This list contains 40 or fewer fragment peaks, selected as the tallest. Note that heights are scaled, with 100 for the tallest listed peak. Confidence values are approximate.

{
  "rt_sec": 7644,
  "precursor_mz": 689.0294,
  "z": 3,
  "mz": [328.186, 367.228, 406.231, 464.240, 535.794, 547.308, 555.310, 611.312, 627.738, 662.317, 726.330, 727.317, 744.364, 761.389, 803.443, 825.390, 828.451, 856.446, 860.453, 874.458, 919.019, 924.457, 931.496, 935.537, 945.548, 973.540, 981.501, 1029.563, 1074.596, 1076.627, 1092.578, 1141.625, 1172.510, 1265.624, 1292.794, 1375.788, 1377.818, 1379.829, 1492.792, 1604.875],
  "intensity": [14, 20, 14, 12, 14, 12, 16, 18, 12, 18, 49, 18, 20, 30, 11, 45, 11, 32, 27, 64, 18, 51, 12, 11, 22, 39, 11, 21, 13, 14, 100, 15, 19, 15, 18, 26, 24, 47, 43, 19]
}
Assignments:
* 874.458 = b8
* 924.457 = y8
* 726.330 = y6
* 825.390 = y7
* 973.540 = b9
* 856.446 = b8-18
* 761.389 = y7-64
* 1141.625 = b11
* 931.496 = y9-64
Putative IDs:
1) VILQDFTGVPAVVDFAAM[+15.9949]R (very likely)
Modified residues: oxidation on M18
Precursor error: -2.4 ppm
Share of listed intensity explained: 34%
Bond coverage: 5 of 18
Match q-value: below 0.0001
Precursor neutral mass: 2064.066 Da

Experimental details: The specimen is from Homo sapiens. Conditions of this sample: material: esophageal biopsy. enzyme=trypsin. Measurements were performed with timsTOF Pro 2 as the instrument.